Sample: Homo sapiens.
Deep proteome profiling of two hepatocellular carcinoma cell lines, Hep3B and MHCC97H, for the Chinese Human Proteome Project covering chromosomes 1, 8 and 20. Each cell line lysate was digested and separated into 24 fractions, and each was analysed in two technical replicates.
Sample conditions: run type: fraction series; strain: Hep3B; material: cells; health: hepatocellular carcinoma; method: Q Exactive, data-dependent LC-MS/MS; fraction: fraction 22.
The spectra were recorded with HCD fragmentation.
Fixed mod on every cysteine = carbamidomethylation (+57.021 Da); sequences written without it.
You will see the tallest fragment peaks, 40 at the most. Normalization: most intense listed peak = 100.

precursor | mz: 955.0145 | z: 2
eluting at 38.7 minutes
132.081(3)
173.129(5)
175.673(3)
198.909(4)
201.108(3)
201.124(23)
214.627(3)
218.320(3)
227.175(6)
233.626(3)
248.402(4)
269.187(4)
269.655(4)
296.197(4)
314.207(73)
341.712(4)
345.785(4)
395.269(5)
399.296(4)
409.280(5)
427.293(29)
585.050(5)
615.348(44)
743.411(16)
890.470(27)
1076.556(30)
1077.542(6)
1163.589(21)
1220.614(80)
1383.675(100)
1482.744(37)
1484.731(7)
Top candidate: SLLLVYGSWFQPTIER
Chance of being right: 99%
PTMs: none; Bond coverage: 10 of 15; Organism: Homo sapiens; Measured neutral mass: 1908.014 Da
Assignments:
ion	m/z
a2	173.129
b2	201.124
int(LL)	227.175
b3-18	296.197
b3	314.207
a4	399.296
b4-18	409.280
b4	427.293
y5	615.348
y6	743.411
y7	890.470
y8	1076.556
y9	1163.589
y10	1220.614
y11	1383.675
y12	1482.744